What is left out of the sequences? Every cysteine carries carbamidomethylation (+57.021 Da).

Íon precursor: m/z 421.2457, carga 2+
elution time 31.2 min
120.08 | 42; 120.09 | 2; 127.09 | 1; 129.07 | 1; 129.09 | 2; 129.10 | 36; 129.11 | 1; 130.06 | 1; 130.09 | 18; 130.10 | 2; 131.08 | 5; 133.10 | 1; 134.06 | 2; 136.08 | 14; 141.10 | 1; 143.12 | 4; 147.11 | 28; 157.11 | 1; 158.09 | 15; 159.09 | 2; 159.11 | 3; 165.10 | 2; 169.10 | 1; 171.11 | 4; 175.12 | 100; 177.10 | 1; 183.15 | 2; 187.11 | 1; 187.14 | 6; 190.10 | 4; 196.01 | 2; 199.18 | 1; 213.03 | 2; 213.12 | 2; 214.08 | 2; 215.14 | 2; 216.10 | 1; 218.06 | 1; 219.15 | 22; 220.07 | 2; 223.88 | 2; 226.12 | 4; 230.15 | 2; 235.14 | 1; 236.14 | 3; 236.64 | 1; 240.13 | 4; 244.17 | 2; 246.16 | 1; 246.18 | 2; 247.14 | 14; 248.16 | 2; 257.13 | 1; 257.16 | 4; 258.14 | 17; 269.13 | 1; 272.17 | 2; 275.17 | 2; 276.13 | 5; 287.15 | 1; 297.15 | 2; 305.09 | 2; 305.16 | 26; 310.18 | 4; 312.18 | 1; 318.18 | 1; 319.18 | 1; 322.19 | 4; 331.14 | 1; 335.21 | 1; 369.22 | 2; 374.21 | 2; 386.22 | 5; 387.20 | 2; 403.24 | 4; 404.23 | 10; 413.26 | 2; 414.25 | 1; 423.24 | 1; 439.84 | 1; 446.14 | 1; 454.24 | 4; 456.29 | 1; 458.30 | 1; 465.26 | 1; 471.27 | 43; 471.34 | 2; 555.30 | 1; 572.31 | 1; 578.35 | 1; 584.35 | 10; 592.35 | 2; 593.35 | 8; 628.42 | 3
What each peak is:
y1: 175.12
y2: 246.16
y3: 374.21
y4: 471.27
y4(2+): 236.14
y5: 584.35
b3: 258.14
y1-H2O: 157.11
y1-NH3: 158.09
y4-NH3: 454.24
b3-H2O: 240.13
a3: 230.15
internal PQA: 297.15
immonium R: 129.11
y4(2+) iso1: 236.64
Candidate: SGIIPQAR - almost certain
Formula: C36H64N12O11
Precursor mass error: -5.8 ppm
Bond coverage: 5 of 7
Species: Mus musculus
Neutral mass: 840.477 Da

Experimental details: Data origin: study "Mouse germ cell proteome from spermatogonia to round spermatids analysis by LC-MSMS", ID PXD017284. Taxonomy: Mus musculus. The sample: material: male germ cells; fraction: fraction 3. Digested with trypsin. Instrument used: Q Exactive HF. Fragmentation used: HCD.